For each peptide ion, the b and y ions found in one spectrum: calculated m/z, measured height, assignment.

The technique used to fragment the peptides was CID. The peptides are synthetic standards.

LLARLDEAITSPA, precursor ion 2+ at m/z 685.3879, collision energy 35
274.140   14% y3 / 375.187   8% y4
488.271   6% y5 / 498.298   2% b9^2
548.822   2% b10^2 / 592.338   8% b11^2
628.846   1% y12^2 / 640.864   4% b12^2
882.504   15% b8 / 995.588   38% b9
1096.636   34% b10 / 1183.668   100% b11

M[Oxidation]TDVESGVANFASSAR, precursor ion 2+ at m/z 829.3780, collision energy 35
249.090   7% b2 / 333.188   12% y3
364.117   14% b3 / 420.220   27% y4
463.186   24% b4 / 490.251   2% y10^2
491.257   34% y5 / 592.228   29% b5
598.289   5% y12^2 / 638.326   37% y6
679.260   15% b6 / 705.336   2% y14^2
736.282   15% b7 / 752.369   64% y7
755.860   3% y15^2 / 823.406   93% y8
835.350   7% b8 / 906.387   20% b9
922.474   24% y9 / 979.496   56% y10
1020.430   14% b10 / 1066.528   100% y11
1167.499   17% b11 / 1195.570   85% y12
1238.536   19% b12 / 1294.639   17% y13
1325.568   12% b13 / 1409.666   14% y14
1412.600   2% b14 / 1483.637   8% b15

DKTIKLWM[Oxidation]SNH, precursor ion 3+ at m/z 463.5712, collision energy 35
156.077   11% y1 / 244.129   14% b2
345.177   8% b3 / 350.224   2% b6^2
357.152   7% y3 / 402.179   5% y6^2
466.226   4% y7^2 / 504.187   10% y4
522.768   30% y8^2 / 560.297   2% b9^2
573.292   100% y9^2 / 586.356   5% b5
617.318   12% b10^2 / 637.340   1% y10^2
690.266   11% y5 / 699.440   2% b6
803.350   10% y6 / 931.445   4% y7

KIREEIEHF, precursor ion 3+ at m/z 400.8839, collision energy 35
121.597   2% b2^2 / 166.086   36% y1
242.186   2% b2 / 264.169   2% b4^2
303.145   5% y2 / 328.690   2% b5^2
385.232   2% b6^2 / 432.188   3% y3
449.753   5% b7^2 / 480.233   19% y7^2
518.283   71% b8^2 / 527.330   11% b4
536.775   100% y8^2 / 545.272   5% y4
674.314   2% y5

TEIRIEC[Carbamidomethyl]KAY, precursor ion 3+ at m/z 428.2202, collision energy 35
182.081   3% y1 / 231.098   18% b2
253.118   1% y2 / 371.708   1% b6^2
470.239   7% y7^2 / 526.781   100% y8^2
541.244   6% y4 / 551.290   3% b9^2
591.303   17% y9^2

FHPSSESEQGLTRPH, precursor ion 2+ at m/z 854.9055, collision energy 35
253.130   1% y2 / 285.135   14% b2
409.231   2% y3 / 510.278   4% y4
620.799   2% y11^2 / 623.362   1% y5
664.315   1% y12^2 / 680.384   6% y6
685.294   2% b6 / 712.842   100% y13^2
728.844   3% b13^2 / 772.326   2% b7
777.371   1% b14^2 / 781.371   4% y14^2
808.442   5% y7 / 901.369   3% b8
937.485   2% y8 / 1024.517   7% y9
1029.427   3% b9 / 1153.560   2% y10
1199.533   3% b11 / 1240.592   3% y11
1300.580   2% b12 / 1327.624   2% y12
1424.676   40% y13 / 1456.682   6% b13

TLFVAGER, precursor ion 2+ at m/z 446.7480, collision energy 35
215.139   30% b2 / 216.614   2% y4^2
304.162   1% y2 / 339.682   8% y6^2
361.183   14% y3 / 362.207   17% b3
432.220   19% y4 / 461.276   7% b4
531.289   20% y5 / 532.313   12% b5
678.357   100% y6

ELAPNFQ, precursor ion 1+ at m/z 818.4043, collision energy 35
294.145   5% y2 / 314.171   1% b3
505.241   100% y4 / 525.267   2% b5
576.278   19% y5 / 672.335   27% b6

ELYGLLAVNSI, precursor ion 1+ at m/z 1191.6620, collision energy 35
503.282   2% y5 / 576.303   5% b5
616.366   6% y6 / 689.387   18% b6
729.451   2% y7 / 760.424   52% b7
786.472   7% y8 / 859.492   100% b8
949.535   11% y9 / 973.535   26% b9
1060.567   55% b10

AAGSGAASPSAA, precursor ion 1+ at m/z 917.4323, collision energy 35
344.156   5% b5 / 345.177   11% y4
432.209   20% y5 / 486.231   1% b7
503.246   2% y6 / 573.263   34% b8
670.315   7% b9 / 757.348   28% b10
775.358   26% y10 / 828.385   100% b11
846.395   7% y11

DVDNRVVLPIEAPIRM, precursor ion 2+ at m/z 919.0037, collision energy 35
456.251   3% b8^2 / 516.296   2% y4
569.836   1% y10^2 / 587.333   21% y5
600.274   2% b5 / 697.421   2% y12^2
754.443   100% y13^2 / 798.410   3% b7
811.956   2% y14^2 / 829.460   4% y7
844.478   8% b15^2 / 861.490   45% y15^2
911.495   3% b8 / 926.513   8% y8
1039.597   5% y9 / 1121.631   2% b10
1138.665   4% y10 / 1237.734   5% y11
1250.674   16% b11 / 1321.711   4% b12

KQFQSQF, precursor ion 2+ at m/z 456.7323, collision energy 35
166.086   49% y1 / 257.161   8% b2
294.145   8% y2 / 310.164   6% b5^2
374.193   25% b6^2 / 381.177   37% y3
404.229   15% b3 / 509.235   11% y4
532.288   54% b4 / 619.320   16% b5
656.304   20% y5 / 747.378   100% b6

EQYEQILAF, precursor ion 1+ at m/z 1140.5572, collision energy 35
421.172   6% b3 / 550.214   1% b4
591.350   2% y5 / 678.273   3% b5
791.357   25% b6 / 904.441   44% b7
975.478   100% b8

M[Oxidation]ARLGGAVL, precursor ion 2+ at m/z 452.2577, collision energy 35
132.102   2% y1 / 231.170   5% y2
337.176   10% b7^2 / 375.181   2% b3
378.740   2% y8^2 / 386.710   100% b8^2
488.265   1% b4 / 529.334   1% y6
602.308   1% b6 / 673.345   31% b7
685.436   1% y7 / 772.413   23% b8